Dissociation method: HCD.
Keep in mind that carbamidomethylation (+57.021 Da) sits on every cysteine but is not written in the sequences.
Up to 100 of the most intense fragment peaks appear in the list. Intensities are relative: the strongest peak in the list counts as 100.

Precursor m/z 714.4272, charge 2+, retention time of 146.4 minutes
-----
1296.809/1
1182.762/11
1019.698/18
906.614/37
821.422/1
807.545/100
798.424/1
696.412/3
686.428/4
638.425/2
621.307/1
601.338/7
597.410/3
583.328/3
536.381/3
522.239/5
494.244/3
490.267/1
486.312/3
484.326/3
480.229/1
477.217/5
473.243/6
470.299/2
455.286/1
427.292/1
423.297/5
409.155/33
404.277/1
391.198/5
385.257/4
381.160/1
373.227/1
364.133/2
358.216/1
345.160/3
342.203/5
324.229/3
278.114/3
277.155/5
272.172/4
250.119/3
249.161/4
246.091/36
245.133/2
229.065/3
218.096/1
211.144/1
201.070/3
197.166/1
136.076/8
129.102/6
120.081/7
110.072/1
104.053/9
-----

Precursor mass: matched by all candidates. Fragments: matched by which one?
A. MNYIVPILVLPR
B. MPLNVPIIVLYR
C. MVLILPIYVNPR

A, that is, MNYIVPILVLPR. b and y ions with a match: 14 for A, 1 for B and 2 for C.

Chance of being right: 0.99
Peak identities: immonium M 104.05, immonium Y 136.08, internal PI 211.14, a2 218.10, b2-NH3 229.07, b2 246.09, internal YI-CO 249.16, internal NY-CO 250.12, y2 272.17, internal YI 277.16, internal NY 278.11, internal PIL 324.23, a3 381.16, y3 385.26, internal NYI 391.20, y7(2+) 404.28, b3 409.16, internal IVPI 423.30, y4 484.33, internal NYIV 490.27, a4 494.24, b4 522.24, internal PILVL 536.38, y5 597.41, b5 621.31, y7 807.55, y8 906.61, y9 1019.70, y10 1182.76, y11 1296.81